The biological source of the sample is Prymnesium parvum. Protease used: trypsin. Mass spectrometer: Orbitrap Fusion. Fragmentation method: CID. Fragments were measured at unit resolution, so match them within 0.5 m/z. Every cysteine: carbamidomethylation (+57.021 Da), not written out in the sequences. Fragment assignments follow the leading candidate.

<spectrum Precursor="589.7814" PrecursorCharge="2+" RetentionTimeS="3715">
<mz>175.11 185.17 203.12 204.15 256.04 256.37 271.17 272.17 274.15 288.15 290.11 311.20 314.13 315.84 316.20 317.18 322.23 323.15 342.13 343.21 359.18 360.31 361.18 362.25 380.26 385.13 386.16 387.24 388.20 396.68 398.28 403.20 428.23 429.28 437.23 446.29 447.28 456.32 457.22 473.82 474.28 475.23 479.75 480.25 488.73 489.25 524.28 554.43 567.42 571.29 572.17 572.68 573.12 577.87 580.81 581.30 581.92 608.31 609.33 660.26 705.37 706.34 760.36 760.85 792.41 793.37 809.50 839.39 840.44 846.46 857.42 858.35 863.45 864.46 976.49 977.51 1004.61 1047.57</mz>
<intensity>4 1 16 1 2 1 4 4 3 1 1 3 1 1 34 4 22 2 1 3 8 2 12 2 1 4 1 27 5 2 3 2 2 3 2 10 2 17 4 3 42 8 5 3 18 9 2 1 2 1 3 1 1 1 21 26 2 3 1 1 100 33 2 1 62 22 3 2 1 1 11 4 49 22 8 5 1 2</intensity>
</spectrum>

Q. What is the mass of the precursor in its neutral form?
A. First m/z − 1.00728, then × 2: 1177.548 Da.

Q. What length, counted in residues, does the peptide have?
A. Peptide length = 11 residues.

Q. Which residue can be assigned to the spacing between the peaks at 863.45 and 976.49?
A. They sit 113.04 apart, and that matches leucine or isoleucine (L/I) (residue mass 113.08).

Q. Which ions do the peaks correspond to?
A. 203.12 -> b2 | 316.20 -> b3 | 322.23 -> y2 | 359.18 -> a4 | 387.24 -> b4 | 388.20 -> b4 13C | 396.68 -> y7(2+) | 446.29 -> a5 | 456.32 -> b5-H2O | 457.22 -> b5-H2O 13C | 474.28 -> b5 | 475.23 -> b5 13C | 479.75 -> y9-H2O(2+) | 488.73 -> y9(2+) | 524.28 -> y10(2+) | 580.81 -> p-H2O(2+) | 608.31 -> y5 | 609.33 -> y5 13C | 705.37 -> y6 | 706.34 -> y6 13C | 792.41 -> y7 | 793.37 -> y7 13C | 857.42 -> b9 | 858.35 -> b9 13C | 863.45 -> y8 | 864.46 -> y8 13C | 976.49 -> y9 | 977.51 -> y9 13C

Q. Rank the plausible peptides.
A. MAIASPGNDFR
Assignment confidence: 99%